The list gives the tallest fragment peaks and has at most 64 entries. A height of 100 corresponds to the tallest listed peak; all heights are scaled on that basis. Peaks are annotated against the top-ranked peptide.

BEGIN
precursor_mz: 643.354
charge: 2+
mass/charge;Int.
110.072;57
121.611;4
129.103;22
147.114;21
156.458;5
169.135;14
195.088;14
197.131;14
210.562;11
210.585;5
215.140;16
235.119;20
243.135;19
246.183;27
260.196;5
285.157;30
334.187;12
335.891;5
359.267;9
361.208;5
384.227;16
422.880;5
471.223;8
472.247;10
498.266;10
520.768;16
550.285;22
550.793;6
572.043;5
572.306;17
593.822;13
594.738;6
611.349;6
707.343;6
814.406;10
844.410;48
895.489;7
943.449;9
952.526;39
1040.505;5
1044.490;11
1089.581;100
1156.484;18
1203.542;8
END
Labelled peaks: 110.072 = H immonium, 129.103 = y1-H2O, 147.114 = y1, 169.135 = a2, 195.088 = internal HG, 197.131 = b2, 235.119 = internal PH, 246.183 = y2, 285.157 = internal GGGI, 334.187 = b3, 361.208 = y3, 498.266 = y4, 520.768 = b11++, 593.822 = y12++, 611.349 = y5, 895.489 = y9, 952.526 = y10, 1089.581 = y11
ID: VPHGGGGIIHDVK, probability 0.99
Theoretical neutral mass: 1284.6939 Da
Matched intensity: 60%
Bond coverage: 9 of 12
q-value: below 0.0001

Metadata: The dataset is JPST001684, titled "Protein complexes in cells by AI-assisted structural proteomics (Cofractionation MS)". The biological material was derived from Bacillus subtilis subsp. subtilis str. 168. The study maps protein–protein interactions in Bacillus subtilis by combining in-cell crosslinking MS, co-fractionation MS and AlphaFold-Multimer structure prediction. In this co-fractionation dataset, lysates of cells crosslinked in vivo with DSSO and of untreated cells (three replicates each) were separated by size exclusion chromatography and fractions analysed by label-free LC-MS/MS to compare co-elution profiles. Recorded for this sample: strain: 168. Digest: trypsin. Data were collected on Q Exactive.